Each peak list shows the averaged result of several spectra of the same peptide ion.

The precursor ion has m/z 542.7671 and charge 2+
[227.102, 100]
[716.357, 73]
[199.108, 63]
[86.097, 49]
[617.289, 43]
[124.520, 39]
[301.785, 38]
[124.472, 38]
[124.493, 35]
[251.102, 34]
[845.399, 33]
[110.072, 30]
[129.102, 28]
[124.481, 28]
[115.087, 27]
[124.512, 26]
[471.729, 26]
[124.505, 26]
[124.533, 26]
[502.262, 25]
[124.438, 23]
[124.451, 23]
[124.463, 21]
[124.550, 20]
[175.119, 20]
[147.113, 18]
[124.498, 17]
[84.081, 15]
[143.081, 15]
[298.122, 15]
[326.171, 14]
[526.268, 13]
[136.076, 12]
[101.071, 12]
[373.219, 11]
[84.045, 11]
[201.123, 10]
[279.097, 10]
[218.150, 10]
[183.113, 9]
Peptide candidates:
* AAPEVDETPR (high)
Mods: none | Calculated monoisotopic mass: 1083.5197 Da | Share of listed intensity explained: 28% | Bond coverage: 7 of 9 | Protein: 7-methyl-GTP pyrophosphatase (yceF, P0A729) | Location: 27-36 | Protein's organism: Escherichia coli | Order not fixed by the main ion series: T8-P9
Marked peaks:
y6: 716.357
y5: 617.289
y7: 845.399
a2: 115.087
y8 2+: 471.729
y4: 502.262
y1: 175.119
b2: 143.081
int PEV: 326.171
y3: 373.219
imm(E-H2O): 84.045

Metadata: The sample was prepared from Escherichia coli. Fragmentation used: HCD.